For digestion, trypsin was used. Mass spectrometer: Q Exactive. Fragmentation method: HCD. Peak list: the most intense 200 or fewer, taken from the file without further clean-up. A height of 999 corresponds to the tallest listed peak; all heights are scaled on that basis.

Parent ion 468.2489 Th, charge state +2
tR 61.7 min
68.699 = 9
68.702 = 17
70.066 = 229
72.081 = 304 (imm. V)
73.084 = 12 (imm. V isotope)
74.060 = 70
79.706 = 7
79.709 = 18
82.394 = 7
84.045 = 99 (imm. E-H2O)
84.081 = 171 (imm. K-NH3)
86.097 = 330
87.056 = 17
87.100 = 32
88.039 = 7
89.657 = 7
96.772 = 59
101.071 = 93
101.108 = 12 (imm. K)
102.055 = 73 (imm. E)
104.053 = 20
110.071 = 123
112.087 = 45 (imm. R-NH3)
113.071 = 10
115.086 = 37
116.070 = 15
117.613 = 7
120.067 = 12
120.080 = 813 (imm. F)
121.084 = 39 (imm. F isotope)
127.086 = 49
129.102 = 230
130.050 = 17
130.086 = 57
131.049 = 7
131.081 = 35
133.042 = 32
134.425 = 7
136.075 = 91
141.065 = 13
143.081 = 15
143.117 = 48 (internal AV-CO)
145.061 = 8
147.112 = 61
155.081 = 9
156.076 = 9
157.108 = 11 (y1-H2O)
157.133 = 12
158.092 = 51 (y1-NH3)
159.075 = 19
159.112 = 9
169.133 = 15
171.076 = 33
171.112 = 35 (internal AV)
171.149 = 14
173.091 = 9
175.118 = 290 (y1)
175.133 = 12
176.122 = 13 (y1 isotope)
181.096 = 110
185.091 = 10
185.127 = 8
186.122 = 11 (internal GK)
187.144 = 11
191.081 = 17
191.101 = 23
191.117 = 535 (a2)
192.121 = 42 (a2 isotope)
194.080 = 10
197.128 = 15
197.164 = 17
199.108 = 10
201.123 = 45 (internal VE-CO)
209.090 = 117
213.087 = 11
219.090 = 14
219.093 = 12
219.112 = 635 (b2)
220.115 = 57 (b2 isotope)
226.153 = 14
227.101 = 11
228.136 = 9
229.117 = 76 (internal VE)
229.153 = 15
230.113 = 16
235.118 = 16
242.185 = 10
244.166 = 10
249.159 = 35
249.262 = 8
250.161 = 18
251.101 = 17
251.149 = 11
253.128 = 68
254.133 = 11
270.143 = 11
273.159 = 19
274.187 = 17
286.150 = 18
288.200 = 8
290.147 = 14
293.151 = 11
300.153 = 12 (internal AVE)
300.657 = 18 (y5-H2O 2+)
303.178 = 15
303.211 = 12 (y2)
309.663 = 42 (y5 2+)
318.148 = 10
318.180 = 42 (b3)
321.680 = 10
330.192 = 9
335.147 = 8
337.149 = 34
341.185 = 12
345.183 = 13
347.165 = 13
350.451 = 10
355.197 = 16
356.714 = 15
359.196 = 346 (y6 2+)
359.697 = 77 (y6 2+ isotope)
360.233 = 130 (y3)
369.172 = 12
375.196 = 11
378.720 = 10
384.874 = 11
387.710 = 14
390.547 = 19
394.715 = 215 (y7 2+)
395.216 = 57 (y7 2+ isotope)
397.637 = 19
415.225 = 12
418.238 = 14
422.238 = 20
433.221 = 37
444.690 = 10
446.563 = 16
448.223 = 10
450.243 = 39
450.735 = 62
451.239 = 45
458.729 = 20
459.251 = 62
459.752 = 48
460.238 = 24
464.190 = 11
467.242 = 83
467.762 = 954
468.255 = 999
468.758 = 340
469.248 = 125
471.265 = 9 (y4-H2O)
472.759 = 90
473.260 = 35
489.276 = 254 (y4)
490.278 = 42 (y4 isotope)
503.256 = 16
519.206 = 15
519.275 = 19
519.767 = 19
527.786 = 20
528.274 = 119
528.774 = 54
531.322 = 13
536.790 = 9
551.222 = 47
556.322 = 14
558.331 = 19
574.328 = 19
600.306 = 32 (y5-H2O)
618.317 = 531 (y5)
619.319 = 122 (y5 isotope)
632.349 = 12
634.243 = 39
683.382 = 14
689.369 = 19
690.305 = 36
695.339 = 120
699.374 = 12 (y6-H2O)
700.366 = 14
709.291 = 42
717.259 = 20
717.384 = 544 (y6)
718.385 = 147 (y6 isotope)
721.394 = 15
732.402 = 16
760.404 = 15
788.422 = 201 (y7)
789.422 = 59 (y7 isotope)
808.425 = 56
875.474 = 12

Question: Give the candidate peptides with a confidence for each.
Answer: FAVEEGKR
Conf.: 99%

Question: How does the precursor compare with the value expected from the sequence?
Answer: Against the calculated m/z of 468.2509, the error is -4.3 ppm.

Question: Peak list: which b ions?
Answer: b2 and b3.